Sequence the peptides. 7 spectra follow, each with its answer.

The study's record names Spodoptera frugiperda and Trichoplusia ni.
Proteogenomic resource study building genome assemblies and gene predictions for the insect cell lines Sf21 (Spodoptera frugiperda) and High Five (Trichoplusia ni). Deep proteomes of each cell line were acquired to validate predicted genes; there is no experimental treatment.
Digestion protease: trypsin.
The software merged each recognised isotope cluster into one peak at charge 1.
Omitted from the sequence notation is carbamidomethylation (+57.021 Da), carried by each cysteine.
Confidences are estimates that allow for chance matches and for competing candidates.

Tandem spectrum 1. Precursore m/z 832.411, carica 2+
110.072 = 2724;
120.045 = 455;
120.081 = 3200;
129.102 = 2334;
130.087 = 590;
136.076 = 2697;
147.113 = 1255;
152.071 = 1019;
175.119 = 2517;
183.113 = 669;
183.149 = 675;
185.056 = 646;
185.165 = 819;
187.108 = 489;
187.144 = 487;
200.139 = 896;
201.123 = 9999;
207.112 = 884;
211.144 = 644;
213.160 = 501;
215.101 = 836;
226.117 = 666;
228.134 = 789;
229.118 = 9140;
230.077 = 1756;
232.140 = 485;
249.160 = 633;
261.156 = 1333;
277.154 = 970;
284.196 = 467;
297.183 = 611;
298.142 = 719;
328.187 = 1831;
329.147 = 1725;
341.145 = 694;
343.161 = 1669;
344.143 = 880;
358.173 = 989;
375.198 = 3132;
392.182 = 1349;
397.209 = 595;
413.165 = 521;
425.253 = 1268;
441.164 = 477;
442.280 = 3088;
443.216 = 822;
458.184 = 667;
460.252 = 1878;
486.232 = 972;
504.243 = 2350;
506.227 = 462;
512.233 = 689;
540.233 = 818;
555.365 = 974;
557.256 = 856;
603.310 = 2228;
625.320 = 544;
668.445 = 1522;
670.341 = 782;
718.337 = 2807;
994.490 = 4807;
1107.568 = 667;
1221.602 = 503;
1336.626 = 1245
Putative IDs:
1. DLVN[Deamidated]NIYLDVENNK (0.98)
Calculated mass: 1662.8101 Da
Share of listed intensity explained: 69%
Bond coverage: 11 of 13
Assigned peaks: y1-H2O = 129.102; y1-NH3 = 130.087; imm Y = 136.076; y1 = 147.113; int(LV-CO) = 185.165; int(VN[Deamidated]-CO) = 187.108; int(NI-CO) = 200.139; a2 = 201.123; int(LV) = 213.160; int(VN[Deamidated]) = 215.101; int(NI) = 228.134; b2 = 229.118; int(N[Deamidated]N) = 230.077; int(IY-CO) = 249.160; y2 = 261.156; int(IY) = 277.154; b3 = 328.187; int(VN[Deamidated]N) = 329.147; int(N[Deamidated]NI) = 343.161; int(DVE) = 344.143; y3-NH3 = 358.173; y3 = 375.198; int(YLD) = 392.182; b4 = 443.216; y4-H2O = 486.232; y4 = 504.243; int(N[Deamidated]NIY) = 506.227; b5-NH3 = 540.233; b5 = 557.256; y5 = 603.310; b6 = 670.341; y6 = 718.337; y8 = 994.490; y9 = 1107.568; y10 = 1221.602; y11 = 1336.626

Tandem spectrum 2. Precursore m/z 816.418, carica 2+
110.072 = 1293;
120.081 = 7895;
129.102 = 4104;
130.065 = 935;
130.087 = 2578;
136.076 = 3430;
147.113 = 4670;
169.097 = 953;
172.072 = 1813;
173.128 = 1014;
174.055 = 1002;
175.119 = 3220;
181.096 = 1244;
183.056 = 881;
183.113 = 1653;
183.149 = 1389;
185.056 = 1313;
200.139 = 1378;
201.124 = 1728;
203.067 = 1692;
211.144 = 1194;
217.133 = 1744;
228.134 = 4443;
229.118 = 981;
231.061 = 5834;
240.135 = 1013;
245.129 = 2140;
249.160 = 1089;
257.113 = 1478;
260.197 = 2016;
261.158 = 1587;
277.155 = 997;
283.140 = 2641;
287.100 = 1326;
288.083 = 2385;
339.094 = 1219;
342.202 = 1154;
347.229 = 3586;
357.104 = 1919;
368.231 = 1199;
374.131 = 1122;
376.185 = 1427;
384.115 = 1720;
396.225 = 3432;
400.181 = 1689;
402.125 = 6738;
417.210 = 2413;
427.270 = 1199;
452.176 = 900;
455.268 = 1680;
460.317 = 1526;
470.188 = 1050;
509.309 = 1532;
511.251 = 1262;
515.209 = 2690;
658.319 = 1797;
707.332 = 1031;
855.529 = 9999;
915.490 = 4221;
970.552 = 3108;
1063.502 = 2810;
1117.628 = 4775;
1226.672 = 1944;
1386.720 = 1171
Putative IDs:
1. N[Deamidated]DGNIFDPANLISLK (0.98)
Calculated mass: 1630.8203 Da
Share of listed intensity explained: 64%
Bond coverage: 10 of 14
Assigned peaks: imm F = 120.081; y1-H2O = 129.102; y1-NH3 = 130.087; y1 = 147.113; int(PA) = 169.097; int(GN) = 172.072; int(IS-CO) = 173.128; int(IS-H2O) = 183.113; int(NI-CO) = 200.139; int(IS) = 201.124; a2 = 203.067; int(NI) = 228.134; b2 = 231.061; y2 = 260.197; int(IF) = 261.158; int(PAN) = 283.140; int(DGN) = 287.100; b3 = 288.083; y3 = 347.229; a4 = 374.131; int(IFD) = 376.185; b4-H2O = 384.115; int(PANL) = 396.225; int(DGNI) = 400.181; b4 = 402.125; y4 = 460.317; int(PANLI) = 509.309; b5 = 515.209; y8 = 855.529; y9 = 970.552; y10 = 1117.628

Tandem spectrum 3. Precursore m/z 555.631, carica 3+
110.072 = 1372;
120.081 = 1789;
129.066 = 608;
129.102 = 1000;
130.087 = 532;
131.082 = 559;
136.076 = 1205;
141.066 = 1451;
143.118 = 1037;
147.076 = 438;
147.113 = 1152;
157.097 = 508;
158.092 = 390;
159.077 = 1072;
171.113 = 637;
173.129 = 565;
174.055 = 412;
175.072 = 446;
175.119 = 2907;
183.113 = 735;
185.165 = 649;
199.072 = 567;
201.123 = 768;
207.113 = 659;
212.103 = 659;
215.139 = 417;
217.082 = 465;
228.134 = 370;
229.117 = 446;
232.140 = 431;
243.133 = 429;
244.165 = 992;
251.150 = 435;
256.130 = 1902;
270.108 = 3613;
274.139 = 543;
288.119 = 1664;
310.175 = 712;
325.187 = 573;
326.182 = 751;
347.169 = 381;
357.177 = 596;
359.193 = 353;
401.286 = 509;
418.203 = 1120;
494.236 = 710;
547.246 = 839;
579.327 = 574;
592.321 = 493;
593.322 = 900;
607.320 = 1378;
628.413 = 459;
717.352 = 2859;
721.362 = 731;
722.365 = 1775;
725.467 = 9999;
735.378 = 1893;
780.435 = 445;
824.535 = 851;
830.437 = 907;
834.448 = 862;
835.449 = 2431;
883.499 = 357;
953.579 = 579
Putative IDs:
1. LHDAGLQVLGLEAGDR as its M+1 isotope (0.99)
Calculated mass: 1662.8689 Da
Share of listed intensity explained: 29%
Bond coverage: 10 of 15
Assigned peaks: imm H = 110.072; y1-NH3 = 158.092; y1 = 175.119; b2 = 251.150; y3 = 347.169; int(DAGL) = 357.177; y4 = 418.203; b5 = 494.236; y5 = 547.246; a6 = 579.327; b6 = 607.320; y7 = 717.352; b7 = 735.378; y8 = 830.437; b8 = 834.448; b8 M+1 = 835.449

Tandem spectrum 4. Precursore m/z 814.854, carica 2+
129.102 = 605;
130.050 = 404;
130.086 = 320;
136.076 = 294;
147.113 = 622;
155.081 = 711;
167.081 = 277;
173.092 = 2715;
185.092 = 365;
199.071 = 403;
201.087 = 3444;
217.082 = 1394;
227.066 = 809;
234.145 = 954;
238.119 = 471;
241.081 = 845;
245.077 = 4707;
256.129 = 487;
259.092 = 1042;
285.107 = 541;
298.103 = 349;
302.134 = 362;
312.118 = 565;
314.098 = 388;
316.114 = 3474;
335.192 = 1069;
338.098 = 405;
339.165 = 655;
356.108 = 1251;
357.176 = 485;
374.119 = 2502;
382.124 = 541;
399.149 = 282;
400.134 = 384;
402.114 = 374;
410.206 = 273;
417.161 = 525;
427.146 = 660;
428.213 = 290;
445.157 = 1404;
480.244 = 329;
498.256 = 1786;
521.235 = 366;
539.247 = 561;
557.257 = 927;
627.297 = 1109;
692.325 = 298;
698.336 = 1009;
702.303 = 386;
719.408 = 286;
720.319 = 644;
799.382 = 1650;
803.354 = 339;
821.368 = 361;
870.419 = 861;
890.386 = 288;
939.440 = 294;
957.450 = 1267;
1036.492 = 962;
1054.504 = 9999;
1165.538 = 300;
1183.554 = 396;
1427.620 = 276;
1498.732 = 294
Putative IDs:
1. AEDEEPSATAEYTSK as its M+1 isotope (0.99)
Calculated mass: 1626.6897 Da
Share of listed intensity explained: 84%
Bond coverage: 13 of 14
Assigned peaks: y1-H2O = 129.102; y1-NH3 = 130.086; imm Y = 136.076; y1 = 147.113; int(PS-H2O) = 167.081; a2 = 173.092; int(PS) = 185.092; b2 = 201.087; int(ED-CO) = 217.082; int(ED-H2O) = 227.066; y2 = 234.145; int(PSA-H2O) = 238.119; int(EE-H2O) = 241.081; int(ED) = 245.077; int(PSA) = 256.129; int(EE) = 259.092; b3-H2O = 298.103; int(TAE) = 302.134; b3 = 316.114; y3 = 335.192; int(EDE-H2O) = 356.108; int(PSAT) = 357.176; int(EDE) = 374.119; a4 = 417.161; b4-H2O = 427.146; int(PSATA) = 428.213; b4 = 445.157; y4-H2O = 480.244; y4 = 498.256; int(PSATAE) = 557.257; y5 = 627.297; y6 = 698.336; y7 = 799.382; y8 = 870.419; y9-H2O = 939.440; y9 = 957.450; y10-H2O = 1036.492; y10 = 1054.504; y11-H2O = 1165.538; y11 = 1183.554; y13 = 1427.620

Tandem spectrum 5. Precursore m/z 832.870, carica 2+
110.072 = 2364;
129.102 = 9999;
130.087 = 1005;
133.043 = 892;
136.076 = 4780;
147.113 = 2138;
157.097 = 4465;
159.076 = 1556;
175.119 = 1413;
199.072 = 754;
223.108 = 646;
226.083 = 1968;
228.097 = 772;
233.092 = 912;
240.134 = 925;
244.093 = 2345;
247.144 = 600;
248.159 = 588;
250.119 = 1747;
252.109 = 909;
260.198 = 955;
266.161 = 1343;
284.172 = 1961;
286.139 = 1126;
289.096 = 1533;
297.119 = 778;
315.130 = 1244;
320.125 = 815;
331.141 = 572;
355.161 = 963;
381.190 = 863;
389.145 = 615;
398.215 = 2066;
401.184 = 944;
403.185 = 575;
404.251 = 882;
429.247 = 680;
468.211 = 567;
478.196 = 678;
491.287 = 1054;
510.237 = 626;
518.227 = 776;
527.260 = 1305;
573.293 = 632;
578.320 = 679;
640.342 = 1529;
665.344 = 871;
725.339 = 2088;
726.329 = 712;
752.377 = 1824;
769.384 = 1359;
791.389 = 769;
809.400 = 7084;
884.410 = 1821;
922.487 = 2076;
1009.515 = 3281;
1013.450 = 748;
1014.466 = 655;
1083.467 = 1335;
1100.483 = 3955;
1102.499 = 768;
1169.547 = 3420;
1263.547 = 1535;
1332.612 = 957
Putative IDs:
1. GVENYSEDELENHK as its M+2 isotope (0.99)
Calculated mass: 1661.7169 Da
Share of listed intensity explained: 50%
Bond coverage: 12 of 13
Assigned peaks: imm H = 110.072; a2 = 129.102; y1-NH3 = 130.087; imm Y = 136.076; y1 = 147.113; b2 = 157.097; int(EN-H2O) = 226.083; int(EN) = 244.093; int(NH) = 252.109; y2-H2O = 266.161; y2 = 284.172; b3 = 286.139; y3-NH3 = 381.190; y3 = 398.215; y4 = 527.260; y5 = 640.342; y6 = 769.384; y7 = 884.410; y8 = 1013.450; y9-NH3 = 1083.467; y9 = 1100.483; y10 = 1263.547
Probable co-eluting peptide: TGSSYCSIGSSSSGSLK [z=2] - b2 = 159.076; y2 = 260.198; y4 = 404.251; y7 = 665.344; y8 = 752.377; y9 = 809.400; y10 = 922.487; y11 = 1009.515; y12 = 1169.547; y13 = 1332.612

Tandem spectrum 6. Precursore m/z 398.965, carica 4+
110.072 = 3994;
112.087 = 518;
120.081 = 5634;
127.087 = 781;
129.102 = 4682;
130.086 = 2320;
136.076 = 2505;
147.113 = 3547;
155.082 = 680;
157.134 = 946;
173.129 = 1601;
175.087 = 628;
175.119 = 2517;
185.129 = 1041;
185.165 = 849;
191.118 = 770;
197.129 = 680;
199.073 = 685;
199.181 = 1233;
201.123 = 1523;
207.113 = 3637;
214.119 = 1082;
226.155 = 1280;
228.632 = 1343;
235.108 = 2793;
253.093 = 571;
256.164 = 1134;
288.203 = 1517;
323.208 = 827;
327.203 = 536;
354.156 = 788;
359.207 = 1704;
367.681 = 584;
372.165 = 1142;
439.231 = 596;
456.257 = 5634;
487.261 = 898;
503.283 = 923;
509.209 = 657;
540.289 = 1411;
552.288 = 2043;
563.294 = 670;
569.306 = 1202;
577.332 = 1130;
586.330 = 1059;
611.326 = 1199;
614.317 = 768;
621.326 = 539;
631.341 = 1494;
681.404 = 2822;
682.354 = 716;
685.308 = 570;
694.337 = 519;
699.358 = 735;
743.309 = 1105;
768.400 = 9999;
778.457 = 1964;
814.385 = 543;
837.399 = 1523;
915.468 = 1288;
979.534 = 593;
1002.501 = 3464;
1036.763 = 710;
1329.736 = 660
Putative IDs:
1. DFRPPGSGPPKPPSR as its M+1 isotope (0.99)
Calculated mass: 1590.8267 Da
Share of listed intensity explained: 27%
Bond coverage: 7 of 14
Assigned peaks: imm R-NH3 = 112.087; imm F = 120.081; y1 = 175.119; y4++ = 228.632; a2 = 235.108; int(PPK) = 323.208; y3 = 359.207; y4-NH3 = 439.231; y4 = 456.257; y6 = 681.404; y7 = 778.457; b8 = 814.385; y10 = 979.534; y13 = 1329.736

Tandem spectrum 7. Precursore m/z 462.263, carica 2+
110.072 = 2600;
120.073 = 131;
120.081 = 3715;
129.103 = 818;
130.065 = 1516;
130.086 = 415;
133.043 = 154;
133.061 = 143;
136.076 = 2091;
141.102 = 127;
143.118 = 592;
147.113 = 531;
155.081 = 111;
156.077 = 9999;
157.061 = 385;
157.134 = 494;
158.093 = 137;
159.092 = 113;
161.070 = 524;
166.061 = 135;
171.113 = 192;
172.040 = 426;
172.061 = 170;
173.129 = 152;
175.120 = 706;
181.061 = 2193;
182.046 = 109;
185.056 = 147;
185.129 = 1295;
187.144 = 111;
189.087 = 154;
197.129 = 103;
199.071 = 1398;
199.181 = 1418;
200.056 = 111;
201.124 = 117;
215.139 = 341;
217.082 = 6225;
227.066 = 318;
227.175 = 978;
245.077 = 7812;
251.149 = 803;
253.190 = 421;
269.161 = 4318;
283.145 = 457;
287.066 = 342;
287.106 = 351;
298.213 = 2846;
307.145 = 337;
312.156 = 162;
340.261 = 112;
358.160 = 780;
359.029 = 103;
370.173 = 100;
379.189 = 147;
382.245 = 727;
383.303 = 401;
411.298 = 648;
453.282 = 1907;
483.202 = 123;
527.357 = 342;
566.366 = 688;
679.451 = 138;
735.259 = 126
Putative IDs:
1. DELLAILH (0.99)
Calculated mass: 922.5124 Da
Share of listed intensity explained: 67%
Bond coverage: 6 of 7
Assigned peaks: imm H = 110.072; y1 = 156.077; int(LA-CO) = 157.134; int(LA) = 185.129; int(LL-CO) = 199.181; a2 = 217.082; b2-H2O = 227.066; int(LL) = 227.175; b2 = 245.077; y2-H2O = 251.149; y2 = 269.161; int(LLA) = 298.213; b3 = 358.160; y3 = 382.245; int(LLAI) = 411.298; y4 = 453.282; y5 = 566.366; y6 = 679.451